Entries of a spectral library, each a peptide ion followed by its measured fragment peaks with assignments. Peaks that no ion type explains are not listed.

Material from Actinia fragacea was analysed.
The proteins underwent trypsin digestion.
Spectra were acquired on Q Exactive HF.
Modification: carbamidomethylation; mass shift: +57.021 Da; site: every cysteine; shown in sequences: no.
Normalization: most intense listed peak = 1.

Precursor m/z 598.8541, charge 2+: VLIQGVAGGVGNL
101.071 = 0.23 = immonium Q;
132.101 = 0.31 = y1;
185.164 = 0.59 = a2;
213.159 = 1.00 = b2;
228.133 = 0.18 = y2-H2O;
229.117 = 0.34 = y2-NH3;
246.144 = 0.30 = y2;
285.154 = 0.58 = y3-H2O;
303.165 = 0.25 = y3;
454.301 = 0.19 = b4;
511.322 = 0.32 = b5;
610.391 = 0.33 = b6;
795.468 = 0.73 = b9
How sure: confident, 99%

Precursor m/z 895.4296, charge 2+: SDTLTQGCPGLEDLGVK
101.071 = 0.05 = immonium Q;
129.102 = 0.09 = y1-H2O;
130.086 = 0.05 = y1-NH3;
133.043 = 0.05 = immonium C(cam);
147.112 = 0.13 = y1;
186.087 = 0.04 = QG internal;
187.143 = 0.10 = TL-CO internal;
197.128 = 0.06 = TL-H2O internal;
203.065 = 0.12 = b2;
212.102 = 0.05 = TQ-H2O internal;
215.138 = 0.15 = TL internal;
230.112 = 0.12 = TQ internal;
268.164 = 0.04 = PGL internal;
276.118 = 0.04 = a3;
286.102 = 0.33 = b3-H2O;
298.176 = 0.05 = TLT-H2O internal;
303.201 = 0.12 = y3;
304.113 = 0.52 = b3;
316.186 = 0.07 = TLT internal;
389.202 = 0.04 = a4;
397.207 = 0.07 = PGLE internal;
399.186 = 0.20 = b4-H2O;
416.285 = 0.21 = y4;
417.196 = 0.11 = b4;
500.233 = 0.13 = b5-H2O;
512.235 = 0.13 = PGLED internal;
518.244 = 0.15 = b5;
531.312 = 0.20 = y5;
628.292 = 0.06 = b6-H2O;
660.354 = 0.10 = y6;
703.321 = 0.04 = b7;
773.434 = 0.04 = y7;
830.455 = 0.05 = y8;
845.336 = 0.05 = b8-H2O;
927.510 = 1.00 = y9;
1087.536 = 0.17 = y10;
1144.561 = 0.59 = y11;
1254.608 = 0.04 = y12-H2O;
1255.596 = 0.20 = y12-NH3;
1272.619 = 0.11 = y12;
1373.667 = 0.29 = y13
How sure: probable, 90%